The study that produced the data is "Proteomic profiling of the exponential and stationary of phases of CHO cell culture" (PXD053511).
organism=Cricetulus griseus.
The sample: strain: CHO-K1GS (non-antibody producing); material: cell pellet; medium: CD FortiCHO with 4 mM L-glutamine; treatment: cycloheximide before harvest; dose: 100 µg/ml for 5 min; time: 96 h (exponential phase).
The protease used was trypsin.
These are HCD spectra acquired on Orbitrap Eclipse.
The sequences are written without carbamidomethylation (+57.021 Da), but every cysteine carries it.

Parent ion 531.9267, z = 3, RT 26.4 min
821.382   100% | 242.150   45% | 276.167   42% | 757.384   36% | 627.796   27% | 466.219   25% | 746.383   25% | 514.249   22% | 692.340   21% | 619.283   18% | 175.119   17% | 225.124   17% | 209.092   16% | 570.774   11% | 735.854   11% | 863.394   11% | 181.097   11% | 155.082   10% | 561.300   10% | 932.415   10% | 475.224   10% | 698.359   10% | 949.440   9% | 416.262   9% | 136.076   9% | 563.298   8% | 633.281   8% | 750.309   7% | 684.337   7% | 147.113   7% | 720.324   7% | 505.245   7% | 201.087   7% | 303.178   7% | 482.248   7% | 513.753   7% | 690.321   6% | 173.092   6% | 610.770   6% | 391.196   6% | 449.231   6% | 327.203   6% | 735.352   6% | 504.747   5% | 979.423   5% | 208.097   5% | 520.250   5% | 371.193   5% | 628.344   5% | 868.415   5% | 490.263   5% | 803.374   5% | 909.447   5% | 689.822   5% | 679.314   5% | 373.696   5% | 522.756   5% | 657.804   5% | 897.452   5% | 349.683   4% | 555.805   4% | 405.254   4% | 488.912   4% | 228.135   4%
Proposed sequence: EPINNEAQHAVDTR
Confidence in the match: 0.99
Competing matches: none found
Calculated mass: 1592.7543 Da
Error: +2.5 ppm
Cleavages seen: 12 of 13
Precursor neutral mass: 1592.758 Da
Residues the ladder does not order: A7-Q8
Fragment annotation:
mz,ion
276.17,y2
627.80,y11 2+
619.28,y11-NH3 2+
175.12,y1
209.09,b2-H2O
570.77,y10 2+
561.30,y5
698.36,y6
684.34,y12 2+
513.75,y9 2+
391.20,y3
449.23,y8 2+
504.75,y9-H2O 2+
490.26,y4
897.45,y8
349.68,y6 2+
488.91,y13 3+